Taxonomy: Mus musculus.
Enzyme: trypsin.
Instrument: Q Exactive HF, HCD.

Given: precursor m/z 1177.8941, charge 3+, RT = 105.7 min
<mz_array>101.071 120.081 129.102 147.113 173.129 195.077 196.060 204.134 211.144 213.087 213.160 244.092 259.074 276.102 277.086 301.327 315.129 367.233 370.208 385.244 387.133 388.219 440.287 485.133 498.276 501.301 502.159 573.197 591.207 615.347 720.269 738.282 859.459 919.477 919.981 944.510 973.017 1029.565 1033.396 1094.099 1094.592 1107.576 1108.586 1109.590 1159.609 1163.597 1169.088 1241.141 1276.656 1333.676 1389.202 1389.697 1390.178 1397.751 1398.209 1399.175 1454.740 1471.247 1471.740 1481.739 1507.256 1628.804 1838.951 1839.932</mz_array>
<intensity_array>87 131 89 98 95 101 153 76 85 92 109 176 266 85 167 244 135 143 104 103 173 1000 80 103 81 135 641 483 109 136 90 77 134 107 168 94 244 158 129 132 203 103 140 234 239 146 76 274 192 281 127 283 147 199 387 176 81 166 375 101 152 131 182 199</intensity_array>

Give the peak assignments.
147.113 (y1 +K), 204.134 (y2 +G), 388.219 (y4 +PS), 501.301 (y5 +L), 615.347 (y6 +N), 1163.597 (y11), 1276.656 (y12 +L), 859.459 (y16^2+), 944.510 (y18^2+ +GL), 973.017 (y19^2+ +G), 1029.565 (y20^2+ +L), 1094.099 (y21^2+ +E), 1159.609 (y22^2+ +M), 1241.141 (y23^2+ +Y), 1333.676 (y25^2+ +NA), 1471.247 (y27^2+ +FQ), 277.086 (b2 +EM[+15.9949]), 591.207 (b5 +QDA), 738.282 (b6 +F), 129.102 (y1-18), 370.208 (y4-18), 1389.202 (y26-17^2+), 213.087 (b2-64), 259.074 (b2-18), 387.133 (b3-18), 502.159 (b4-18), 573.197 (b5-18), 720.269 (b6-18), 1033.396 (b9-18), 211.144 (internal LP), 213.160 (internal VL), 244.092 (internal QD), 276.102 (internal M[+15.9949]Q), 315.129 (internal QDA), 101.071 (immonium Q), 120.081 (immonium F), 1094.592 (y21^2+ iso1), 1389.697 (y26-17^2+ iso1), 1471.740 (y27^2+ iso1)

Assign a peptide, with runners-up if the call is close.
1. EM[+15.9949]QDAFQNAYMELGGLGERVLGFCQLNLPSGK [0.99]

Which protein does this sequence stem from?
Sodium/potassium-transporting ATPase subunit alpha-2 (Atp1a2, Q6PIE5), residues 530 to 561.

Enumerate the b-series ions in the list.
b2, b5 and b6.